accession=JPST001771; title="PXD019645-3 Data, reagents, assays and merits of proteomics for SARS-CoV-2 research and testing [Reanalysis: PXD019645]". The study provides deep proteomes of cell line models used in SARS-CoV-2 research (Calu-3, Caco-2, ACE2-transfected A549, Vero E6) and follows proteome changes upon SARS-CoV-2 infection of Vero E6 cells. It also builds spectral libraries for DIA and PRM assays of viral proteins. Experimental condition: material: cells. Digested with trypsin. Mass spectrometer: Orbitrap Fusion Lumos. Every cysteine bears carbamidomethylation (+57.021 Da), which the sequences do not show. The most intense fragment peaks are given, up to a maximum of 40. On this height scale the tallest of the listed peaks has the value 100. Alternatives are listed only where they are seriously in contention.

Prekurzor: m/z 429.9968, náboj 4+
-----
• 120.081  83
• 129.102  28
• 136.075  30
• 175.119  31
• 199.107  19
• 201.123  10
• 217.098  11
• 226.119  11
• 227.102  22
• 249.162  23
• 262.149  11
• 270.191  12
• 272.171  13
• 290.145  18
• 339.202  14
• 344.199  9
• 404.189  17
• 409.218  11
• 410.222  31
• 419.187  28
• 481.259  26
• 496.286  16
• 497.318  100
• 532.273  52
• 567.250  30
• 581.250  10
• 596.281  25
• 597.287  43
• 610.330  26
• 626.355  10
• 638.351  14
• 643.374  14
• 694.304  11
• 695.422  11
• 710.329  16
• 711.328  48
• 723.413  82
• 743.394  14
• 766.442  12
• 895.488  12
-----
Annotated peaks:
175.12 y1
272.17 y2
497.32 y4
249.16 y4^2
626.36 y5
723.41 y6
339.20 b3-18
201.12 a2
638.35 int. PQLIAD
Best hit: VEKPQLIADPEPKPR [highly likely]
Chemical formula: C77H129N21O23; Monoisotopic mass: 1715.9570 Da; Precursor error: +0.6 ppm; Share of listed intensity explained: 30%; Backbone bonds with an ion: 5 of 14; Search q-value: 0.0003; Measured neutral mass: 1715.958 Da
Looks chimeric with: RLPENLYNDR/3 at m/z 430.56, with b2 270.19, y2 290.15, y3 404.19, b4 496.29, y4 567.25, b5 610.33